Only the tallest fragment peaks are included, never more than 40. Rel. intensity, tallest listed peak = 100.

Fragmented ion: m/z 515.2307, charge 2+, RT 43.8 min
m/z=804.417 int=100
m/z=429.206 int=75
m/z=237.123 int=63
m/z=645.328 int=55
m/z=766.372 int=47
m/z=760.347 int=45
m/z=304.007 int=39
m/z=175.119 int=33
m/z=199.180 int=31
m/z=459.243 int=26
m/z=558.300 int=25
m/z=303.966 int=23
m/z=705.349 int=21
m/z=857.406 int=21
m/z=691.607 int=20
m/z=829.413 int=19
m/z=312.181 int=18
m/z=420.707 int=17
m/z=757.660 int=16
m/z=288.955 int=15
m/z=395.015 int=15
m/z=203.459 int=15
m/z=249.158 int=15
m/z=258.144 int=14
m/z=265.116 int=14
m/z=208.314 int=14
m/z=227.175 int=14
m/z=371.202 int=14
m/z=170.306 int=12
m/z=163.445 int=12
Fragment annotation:
m/z 429.206: y6^2
m/z 645.328: y4
m/z 760.347: y5
m/z 175.119: y1
m/z 459.243: y3
m/z 857.406: y6
m/z 312.181: y2
Likeliest peptide: GDPDWFHR (very high, 99%)
Mods: none
Molecular formula: C47H60N14O13
Calculated monoisotopic mass: 1028.4464 Da
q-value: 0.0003
Organism: Danio rerio
Precursor neutral mass: 1028.447 Da
Order not fixed by the main ion series: G1-D2

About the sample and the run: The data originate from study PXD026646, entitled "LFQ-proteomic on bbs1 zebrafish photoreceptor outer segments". Species of origin: Danio rerio. Conditions of this sample: material: photoreceptor outer segments (retina); genotype: bbs1 knockout; time: adult, 5 months; extract: sucrose gradient enriched outer segments. Digestion of the proteins employed trypsin. Tandem mass spectra were obtained on Q Exactive HF by means of HCD fragmentation.